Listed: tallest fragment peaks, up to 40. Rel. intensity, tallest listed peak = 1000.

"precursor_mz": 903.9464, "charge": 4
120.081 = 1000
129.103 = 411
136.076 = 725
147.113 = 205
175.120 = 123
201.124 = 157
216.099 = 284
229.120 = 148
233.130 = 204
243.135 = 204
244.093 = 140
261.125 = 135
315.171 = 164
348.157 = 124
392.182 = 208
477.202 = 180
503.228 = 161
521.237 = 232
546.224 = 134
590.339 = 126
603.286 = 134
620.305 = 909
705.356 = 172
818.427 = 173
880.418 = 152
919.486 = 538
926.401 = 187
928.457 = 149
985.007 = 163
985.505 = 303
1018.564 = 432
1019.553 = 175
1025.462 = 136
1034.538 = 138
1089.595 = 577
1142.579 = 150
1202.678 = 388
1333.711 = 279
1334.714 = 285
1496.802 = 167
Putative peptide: DNKYVPYSESFSQVLEETYMLAVTLDEWKK
Confidence: 0.99
Monoisotopic mass: 3611.7382 Da; Error: +5.1 ppm; Explained intensity: 85%; Backbone bonds with an ion: 16 of 29; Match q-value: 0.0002; Protein's organism: Homo sapiens; Stretches of unproven order: D1-Y4, P6-Y7, S8-Q13, E16-T18, E27-K29
Identified fragments:
120.081 = 1000 <imm F>
129.103 = 411 <y_1-H2O>
136.076 = 725 <imm Y>
147.113 = 205 <y_1>
175.120 = 123 <none>
201.124 = 157 <int(VT)>
216.099 = 284 <int(SQ)>
229.120 = 148 <int(LD)>
233.130 = 204 <none>
243.135 = 204 <int(LE)>
244.093 = 140 <none>
261.125 = 135 <b_4++>
315.171 = 164 <none>
348.157 = 124 <int(PYS)>
392.182 = 208 <none>
477.202 = 180 <int(PYSE)>
503.228 = 161 <b_4-H2O>
521.237 = 232 <b_4>
546.224 = 134 <none>
590.339 = 126 <y_4>
603.286 = 134 <b_5-NH3>
620.305 = 909 <b_5>
705.356 = 172 <y_5>
818.427 = 173 <y_6>
880.418 = 152 <b_7>
919.486 = 538 <y_7>
926.401 = 187 <none>
928.457 = 149 <y_15++>
985.007 = 163 <y_16++>
985.505 = 303 <y_16++ iso1>
1018.564 = 432 <y_8>
1019.553 = 175 <none>
1025.462 = 136 <none>
1034.538 = 138 <y_17++>
1089.595 = 577 <y_9>
1142.579 = 150 <none>
1202.678 = 388 <y_10>
1333.711 = 279 <y_11>
1334.714 = 285 <y_11 iso1>
1496.802 = 167 <y_12>

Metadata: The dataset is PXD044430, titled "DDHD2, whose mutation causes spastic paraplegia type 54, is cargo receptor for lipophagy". The origin of the sample is Homo sapiens. 293T cells transfected with FLAG-DDHD2, treated 24 h with oleic acid, lysed in NP-40; anti-FLAG immunoprecipitation, FLAG peptide elution; LC-MS/MS on Orbitrap Fusion Lumos. The sample: strain: 293T; material: cell lysate; genotype: FLAG-DDHD2 overexpression; treatment: oleic acid; extract: anti-FLAG immunoprecipitation. The protein sample was treated with trypsin for digestion. Which instrument and fragmentation? Orbitrap Fusion Lumos and HCD.